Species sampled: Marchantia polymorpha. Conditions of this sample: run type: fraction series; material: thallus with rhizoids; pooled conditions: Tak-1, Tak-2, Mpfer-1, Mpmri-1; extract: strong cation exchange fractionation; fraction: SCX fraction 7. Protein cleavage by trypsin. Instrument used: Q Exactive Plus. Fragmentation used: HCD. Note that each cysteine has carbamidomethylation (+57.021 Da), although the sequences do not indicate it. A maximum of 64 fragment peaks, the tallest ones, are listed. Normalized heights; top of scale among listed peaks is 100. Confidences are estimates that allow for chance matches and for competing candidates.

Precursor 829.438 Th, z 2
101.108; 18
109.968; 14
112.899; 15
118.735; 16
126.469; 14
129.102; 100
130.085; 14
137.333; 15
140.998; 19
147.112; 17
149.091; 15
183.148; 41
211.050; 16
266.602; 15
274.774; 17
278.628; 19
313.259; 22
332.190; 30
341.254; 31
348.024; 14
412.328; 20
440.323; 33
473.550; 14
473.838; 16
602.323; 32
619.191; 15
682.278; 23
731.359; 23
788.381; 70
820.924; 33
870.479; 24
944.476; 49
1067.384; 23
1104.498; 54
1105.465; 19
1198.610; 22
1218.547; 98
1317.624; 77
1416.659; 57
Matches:
- KIVVNCGVGEAAQNAK | 0.99
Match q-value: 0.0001
Order not shown by the fragments: K1-I2, G7-V8, N14-A15
What each peak is:
- y1-H2O, 129.102
- y12, 1218.547
- y13, 1317.624
- y8, 788.381
- y14, 1416.659
- y11, 1104.498
- y10, 944.476
- prec-NH3²⁺, 820.924
- b4, 440.323
- y6, 602.323
- b3, 341.254
- y3, 332.190
- b8, 870.479
- y7, 731.359
- a3, 313.259
- b12, 1198.610
- a4, 412.328
- a1, 101.108
- y1, 147.112
- y1-NH3, 130.085